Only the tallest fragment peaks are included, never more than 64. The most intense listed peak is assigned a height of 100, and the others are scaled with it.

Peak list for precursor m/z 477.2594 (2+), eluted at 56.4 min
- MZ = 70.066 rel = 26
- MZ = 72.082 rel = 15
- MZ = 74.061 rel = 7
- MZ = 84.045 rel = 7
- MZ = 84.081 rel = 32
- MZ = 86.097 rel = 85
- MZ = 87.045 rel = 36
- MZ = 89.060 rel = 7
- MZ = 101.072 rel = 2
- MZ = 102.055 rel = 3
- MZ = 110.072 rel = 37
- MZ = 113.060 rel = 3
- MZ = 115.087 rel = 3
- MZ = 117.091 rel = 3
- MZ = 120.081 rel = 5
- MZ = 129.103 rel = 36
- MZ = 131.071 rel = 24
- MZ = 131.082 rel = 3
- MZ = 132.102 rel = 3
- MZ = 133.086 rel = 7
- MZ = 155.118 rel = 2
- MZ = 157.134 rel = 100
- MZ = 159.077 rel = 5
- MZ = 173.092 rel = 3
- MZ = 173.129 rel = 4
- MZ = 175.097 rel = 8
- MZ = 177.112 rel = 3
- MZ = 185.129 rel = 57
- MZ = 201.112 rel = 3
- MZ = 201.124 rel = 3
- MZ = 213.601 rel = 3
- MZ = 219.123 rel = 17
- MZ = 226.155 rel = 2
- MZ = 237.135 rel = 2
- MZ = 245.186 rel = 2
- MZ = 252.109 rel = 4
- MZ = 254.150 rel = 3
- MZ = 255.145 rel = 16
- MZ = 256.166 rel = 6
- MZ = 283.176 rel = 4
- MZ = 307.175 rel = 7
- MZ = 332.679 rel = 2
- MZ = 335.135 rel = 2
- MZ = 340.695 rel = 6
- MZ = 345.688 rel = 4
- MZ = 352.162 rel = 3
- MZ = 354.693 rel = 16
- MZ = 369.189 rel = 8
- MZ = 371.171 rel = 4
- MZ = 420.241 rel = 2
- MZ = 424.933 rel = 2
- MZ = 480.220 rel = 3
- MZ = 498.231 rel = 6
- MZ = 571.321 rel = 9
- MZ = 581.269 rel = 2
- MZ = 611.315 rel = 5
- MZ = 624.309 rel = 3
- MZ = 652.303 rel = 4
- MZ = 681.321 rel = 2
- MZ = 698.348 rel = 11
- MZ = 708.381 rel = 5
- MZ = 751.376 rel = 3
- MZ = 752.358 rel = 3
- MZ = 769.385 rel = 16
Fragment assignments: 157.134 -> a2 | 86.097 -> immonium L/I | 185.129 -> b2 | 110.072 -> immonium H | 769.385 -> y7 | 255.145 -> y2 | 72.082 -> immonium V | 698.348 -> y6 | 369.189 -> y3 | 84.045 -> immonium E-H2O | 498.231 -> y4 | 256.166 -> b3 | 159.077 -> AS internal | 611.315 -> y5 | 252.109 -> NH internal | 173.129 -> SL-CO internal | 352.162 -> y3-NH3 | 752.358 -> y7-NH3 | 131.082 -> AS-CO internal | 480.220 -> y4-H2O | 751.376 -> y7-H2O | 102.055 -> immonium E | 201.124 -> SL internal | 681.321 -> y6-NH3 | 237.135 -> y2-H2O
Rank 1: ALASLENHV
Posterior probability: 99%
Mods: none
Theoretical neutral mass: 952.4978 Da
Intensity explained: 56%
Organism: Homo sapiens
Observed mass: 952.504 Da
Order not shown by the fragments: A1-L2, H8-V9

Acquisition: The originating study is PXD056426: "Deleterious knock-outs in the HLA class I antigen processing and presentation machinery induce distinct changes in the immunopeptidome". Species: Homo sapiens. The analysis was done without digesting the sample with a protease. Setup: Q Exactive HF, HCD.